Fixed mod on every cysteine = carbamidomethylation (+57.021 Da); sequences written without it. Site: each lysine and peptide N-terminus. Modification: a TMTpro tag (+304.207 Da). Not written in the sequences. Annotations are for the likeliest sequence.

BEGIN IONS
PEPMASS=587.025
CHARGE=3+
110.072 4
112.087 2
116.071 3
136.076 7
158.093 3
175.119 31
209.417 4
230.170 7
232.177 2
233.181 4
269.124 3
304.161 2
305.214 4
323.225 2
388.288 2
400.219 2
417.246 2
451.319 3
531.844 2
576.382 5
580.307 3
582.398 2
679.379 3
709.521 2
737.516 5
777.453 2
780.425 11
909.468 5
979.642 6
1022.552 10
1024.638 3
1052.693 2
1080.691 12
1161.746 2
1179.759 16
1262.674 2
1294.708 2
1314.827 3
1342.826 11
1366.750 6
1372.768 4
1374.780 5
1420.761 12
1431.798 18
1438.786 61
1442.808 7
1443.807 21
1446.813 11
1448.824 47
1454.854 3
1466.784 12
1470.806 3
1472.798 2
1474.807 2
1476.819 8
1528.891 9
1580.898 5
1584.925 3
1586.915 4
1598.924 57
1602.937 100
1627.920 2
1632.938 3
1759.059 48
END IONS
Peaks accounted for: {"112.087": "Imm-R-NH3", "136.076": "Imm-Y", "158.093": "y1-NH3", "175.119": "y1", "304.161": "y2", "305.214": "tag ion", "400.219": "y3-NH3", "417.246": "y3", "531.844": "b4-H2O²⁺", "580.307": "y4", "679.379": "y5", "709.521": "a1", "737.516": "b1", "780.425": "y6", "909.468": "y7", "979.642": "b3", "1022.552": "y8", "1052.693": "a4", "1080.691": "b4", "1161.746": "b5-H2O", "1179.759": "b5", "1314.827": "a6", "1342.826": "b6", "1759.059": "prec"}
Peptide candidates:
* KLETVYLER (confident)
PTMs: only the fixed ones
Molecular formula: C68[13C]14H137N15[15N]4O22
Share of listed intensity explained: 30%
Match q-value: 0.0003
Source protein: Protein phosphatase 1 regulatory subunit 7 (PPP1R7, A0A9F2QUS1)
Location: 426-434
Organism: Python bivittatus
Observed mass: 1758.053 Da
Order not shown by the fragments: none

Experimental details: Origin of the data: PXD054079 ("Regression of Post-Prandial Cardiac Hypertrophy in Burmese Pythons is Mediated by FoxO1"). Material from Python bivittatus was analysed. Sample conditions: material: heart ventricle tissue; mixed: pooled feeding timepoints (TMT multiplex). Proteolysis: trypsin. Recorded on Q Exactive HF-X. Charge deconvolution was applied to those fragments whose charge was readable.